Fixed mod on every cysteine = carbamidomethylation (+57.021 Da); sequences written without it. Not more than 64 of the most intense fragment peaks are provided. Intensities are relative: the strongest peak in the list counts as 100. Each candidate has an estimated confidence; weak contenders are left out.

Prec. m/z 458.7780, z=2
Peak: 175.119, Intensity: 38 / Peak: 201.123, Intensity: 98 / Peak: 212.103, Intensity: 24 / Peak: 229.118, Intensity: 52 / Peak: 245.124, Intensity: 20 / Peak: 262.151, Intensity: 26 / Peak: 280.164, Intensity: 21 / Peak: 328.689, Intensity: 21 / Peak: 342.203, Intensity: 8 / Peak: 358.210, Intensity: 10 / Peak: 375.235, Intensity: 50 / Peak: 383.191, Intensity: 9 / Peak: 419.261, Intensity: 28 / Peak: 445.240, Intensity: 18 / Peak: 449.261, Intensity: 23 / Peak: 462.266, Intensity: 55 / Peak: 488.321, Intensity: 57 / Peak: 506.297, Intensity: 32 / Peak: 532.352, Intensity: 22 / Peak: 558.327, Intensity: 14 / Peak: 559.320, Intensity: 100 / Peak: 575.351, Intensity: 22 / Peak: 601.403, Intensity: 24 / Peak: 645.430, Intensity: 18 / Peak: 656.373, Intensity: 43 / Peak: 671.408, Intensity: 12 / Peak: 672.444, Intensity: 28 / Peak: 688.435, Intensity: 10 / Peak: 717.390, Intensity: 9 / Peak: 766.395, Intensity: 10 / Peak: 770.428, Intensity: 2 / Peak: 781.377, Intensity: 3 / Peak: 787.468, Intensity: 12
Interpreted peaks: no assignments
Putative peptide: no peptide assigned
Measured neutral mass: 915.541 Da

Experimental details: Sample from Salmo salar. Recorded for this sample: material: blood plasma. Peptides were produced with trypsin as the protease. Instrument for these spectra: Q Exactive.